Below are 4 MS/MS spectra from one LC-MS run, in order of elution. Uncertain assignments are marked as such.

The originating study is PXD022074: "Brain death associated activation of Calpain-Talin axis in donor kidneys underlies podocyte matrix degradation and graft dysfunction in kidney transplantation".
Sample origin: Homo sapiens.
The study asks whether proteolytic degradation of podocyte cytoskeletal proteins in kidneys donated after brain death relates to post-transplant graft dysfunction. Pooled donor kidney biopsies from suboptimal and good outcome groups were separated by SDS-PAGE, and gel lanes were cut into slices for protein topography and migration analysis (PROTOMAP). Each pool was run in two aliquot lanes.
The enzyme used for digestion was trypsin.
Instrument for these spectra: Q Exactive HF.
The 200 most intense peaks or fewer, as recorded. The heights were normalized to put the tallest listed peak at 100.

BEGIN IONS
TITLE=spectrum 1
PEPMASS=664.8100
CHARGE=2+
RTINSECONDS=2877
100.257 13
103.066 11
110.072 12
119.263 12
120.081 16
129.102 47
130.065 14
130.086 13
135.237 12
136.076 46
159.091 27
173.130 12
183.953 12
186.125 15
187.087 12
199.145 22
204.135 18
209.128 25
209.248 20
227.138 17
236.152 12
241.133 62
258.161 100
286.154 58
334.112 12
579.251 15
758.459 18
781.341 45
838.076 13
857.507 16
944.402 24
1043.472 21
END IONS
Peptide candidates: not identified
Neutral mass: 1327.605 Da

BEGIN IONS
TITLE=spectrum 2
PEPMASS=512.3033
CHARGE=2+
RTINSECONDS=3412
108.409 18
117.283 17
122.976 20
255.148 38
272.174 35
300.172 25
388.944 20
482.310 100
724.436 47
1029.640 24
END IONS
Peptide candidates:
1. WLLEPIPR (confidence 90%)
Chemical formula: C50H78N12O11 | Neutral mass: 1022.592 Da | Residues whose order the peaks leave open: W1-L2, L3-E4, P5-I6, P7-R8
Matched peaks:
  255.148 y2-NH3+
  272.174 y2+
  300.172 b2+
  482.310 y4+
  724.436 y6+

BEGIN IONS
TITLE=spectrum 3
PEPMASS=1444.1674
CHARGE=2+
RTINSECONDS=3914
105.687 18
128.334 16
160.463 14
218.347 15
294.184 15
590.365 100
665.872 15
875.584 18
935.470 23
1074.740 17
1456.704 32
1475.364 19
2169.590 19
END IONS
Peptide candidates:
1. LLNNWDVC(+57.02)ADMVGTFTDTEDPAKFK (confidence 60%)
Neutral mass: 2886.320 Da
Matched peaks:
  294.184 y2+
  590.365 y5+
  935.470 y8+
  1456.704 y13+

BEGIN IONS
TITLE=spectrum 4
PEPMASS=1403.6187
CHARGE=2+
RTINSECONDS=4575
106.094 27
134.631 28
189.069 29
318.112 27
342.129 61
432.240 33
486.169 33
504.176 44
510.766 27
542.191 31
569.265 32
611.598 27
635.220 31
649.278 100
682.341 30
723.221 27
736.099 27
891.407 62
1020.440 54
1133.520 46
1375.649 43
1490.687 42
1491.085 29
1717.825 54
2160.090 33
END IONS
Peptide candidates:
1. GMEADMPDEINIDELLELESEEER (confidence 90%)
Chemical formula: C115H184N28O49S2 | Neutral mass: 2805.223 Da | Residues whose order the peaks leave open: G1-M2, A4-D5, P7-I10, N11-I12, E14-L15, L18-E19, S20-R24
Matched peaks:
  189.069 b2+
  318.112 b3+
  342.129 int. PDE
  486.169 b5-H2O+
  504.176 b5+
  635.220 b6+
  649.278 y5+
  682.341 int. PDEINI
  891.407 y7+
  1020.440 y8+
  1133.520 y9+
  1375.649 y11+
  1490.687 y12+
  1717.825 y14+